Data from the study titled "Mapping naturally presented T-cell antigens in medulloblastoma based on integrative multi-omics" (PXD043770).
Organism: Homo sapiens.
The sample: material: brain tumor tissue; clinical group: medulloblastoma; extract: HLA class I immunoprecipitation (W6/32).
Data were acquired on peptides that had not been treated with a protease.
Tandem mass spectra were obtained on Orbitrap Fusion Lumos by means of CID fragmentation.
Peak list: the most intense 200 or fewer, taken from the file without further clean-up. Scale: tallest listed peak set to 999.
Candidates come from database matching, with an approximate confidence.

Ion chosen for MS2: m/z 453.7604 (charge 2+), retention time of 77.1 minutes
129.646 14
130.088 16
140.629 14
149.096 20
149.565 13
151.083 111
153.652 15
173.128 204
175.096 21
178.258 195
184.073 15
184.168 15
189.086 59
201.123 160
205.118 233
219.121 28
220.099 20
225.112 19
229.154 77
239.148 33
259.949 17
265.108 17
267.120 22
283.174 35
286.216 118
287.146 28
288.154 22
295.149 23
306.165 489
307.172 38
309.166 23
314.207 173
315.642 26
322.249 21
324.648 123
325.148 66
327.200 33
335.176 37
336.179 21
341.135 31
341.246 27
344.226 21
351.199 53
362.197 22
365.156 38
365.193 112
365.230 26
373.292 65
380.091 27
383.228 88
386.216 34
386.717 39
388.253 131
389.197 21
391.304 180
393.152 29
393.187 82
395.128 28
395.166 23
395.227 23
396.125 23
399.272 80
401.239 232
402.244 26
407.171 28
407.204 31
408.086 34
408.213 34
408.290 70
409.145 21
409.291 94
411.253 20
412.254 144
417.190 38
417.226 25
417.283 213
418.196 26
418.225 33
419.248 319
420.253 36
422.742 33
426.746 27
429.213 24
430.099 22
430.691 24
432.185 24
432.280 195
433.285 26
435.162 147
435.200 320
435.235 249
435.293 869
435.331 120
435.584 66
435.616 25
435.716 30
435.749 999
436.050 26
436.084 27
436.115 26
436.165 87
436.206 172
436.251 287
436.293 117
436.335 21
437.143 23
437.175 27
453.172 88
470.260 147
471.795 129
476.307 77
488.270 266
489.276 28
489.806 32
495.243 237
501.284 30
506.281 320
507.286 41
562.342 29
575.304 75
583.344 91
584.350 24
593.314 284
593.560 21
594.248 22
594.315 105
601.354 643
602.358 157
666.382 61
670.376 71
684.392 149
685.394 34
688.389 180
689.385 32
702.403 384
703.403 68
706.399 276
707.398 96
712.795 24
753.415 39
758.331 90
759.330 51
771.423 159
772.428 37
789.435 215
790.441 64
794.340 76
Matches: {"SILSSLTSV": 0.99}
Chemical formula: C39H71N9O15
Monoisotopic mass: 905.5070 Da
Matched intensity: 41%
Backbone bonds with an ion: 7 of 8
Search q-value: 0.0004
Protein: Regulation of nuclear pre-mRNA domain-containing protein 2 (RPRD2, Q5VT52)
Position in protein: 458-466
Organism: Homo sapiens
Measured neutral mass: 905.506 Da
Annotated peaks: 205.118 = y2 +SV, 306.165 = y3 +T, 419.248 = y4 +L, 506.281 = y5 +S, 593.314 = y6 +S, 706.399 = y7 +L, 201.123 = b2 +SI, 314.207 = b3 +L, 401.239 = b4 +S, 488.270 = b5 +S, 601.354 = b6 +L, 702.403 = b7 +T, 789.435 = b8 +S, 288.154 = y3-H2O, 575.304 = y6-H2O, 688.389 = y7-H2O, 383.228 = b4-H2O, 470.260 = b5-H2O, 583.344 = b6-H2O, 684.392 = b7-H2O, 771.423 = b8-H2O, 173.128 = a2, 189.086 = internal TS, 307.172 = y3+i, 402.244 = b4+i, 420.253 = y4+i, 489.276 = b5+i, 507.286 = y5+i, 584.350 = b6-H2O+i, 602.358 = b6+i, 685.394 = b7-H2O+i, 703.403 = b7+i, 707.398 = y7+i, 772.428 = b8-H2O+i, 790.441 = b8+i
Probable co-eluting peptide: ALAGVSFEI, charge 2, m/z 453.75; its peaks: 408.213 = y3, 412.254 = b5, 495.243 = y4, 594.315 = y5